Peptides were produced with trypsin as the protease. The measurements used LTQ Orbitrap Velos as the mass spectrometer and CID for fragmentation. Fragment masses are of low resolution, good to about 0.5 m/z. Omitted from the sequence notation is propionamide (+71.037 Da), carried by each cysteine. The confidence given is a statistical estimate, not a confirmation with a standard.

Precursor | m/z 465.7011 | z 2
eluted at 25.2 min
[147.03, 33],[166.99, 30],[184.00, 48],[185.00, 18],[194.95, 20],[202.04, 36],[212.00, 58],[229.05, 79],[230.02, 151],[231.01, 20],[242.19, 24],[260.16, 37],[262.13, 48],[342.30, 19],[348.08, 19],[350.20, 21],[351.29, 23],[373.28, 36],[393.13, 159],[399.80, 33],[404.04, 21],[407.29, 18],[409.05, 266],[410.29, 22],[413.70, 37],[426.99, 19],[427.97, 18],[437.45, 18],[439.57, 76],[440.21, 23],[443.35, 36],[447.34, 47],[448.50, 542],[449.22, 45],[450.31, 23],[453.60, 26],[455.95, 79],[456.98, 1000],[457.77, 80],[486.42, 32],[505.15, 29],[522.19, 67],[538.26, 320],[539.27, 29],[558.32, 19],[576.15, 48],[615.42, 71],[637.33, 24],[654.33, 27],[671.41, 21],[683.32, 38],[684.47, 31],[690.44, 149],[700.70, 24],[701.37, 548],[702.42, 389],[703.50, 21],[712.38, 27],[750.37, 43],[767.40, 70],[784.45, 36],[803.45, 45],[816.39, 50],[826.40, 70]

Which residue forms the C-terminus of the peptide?
R = arginine.

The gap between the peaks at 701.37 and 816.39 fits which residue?
The gap comes to 115.02. The residue that fits is aspartate (D), residue mass 115.03.

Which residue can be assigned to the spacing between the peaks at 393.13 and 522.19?
The gap comes to 129.06. The residue that fits is glutamate (E), residue mass 129.04.

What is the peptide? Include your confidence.
NDYEFSR, 99%

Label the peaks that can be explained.
- parent-H2O^2+, 456.98
- y_5, 701.37
- y_4, 538.26
- y_3 or y_6^2+, 409.05
- b_3, 393.13
- b_2, 230.02
- b_4, 522.19
- b_2-H2O, 212.00
- y_6, 816.39
- y_2, 262.13
- y_5-H2O, 683.32
- a_2, 202.04
- b_4-NH3, 505.15
- y_4 13C, 539.27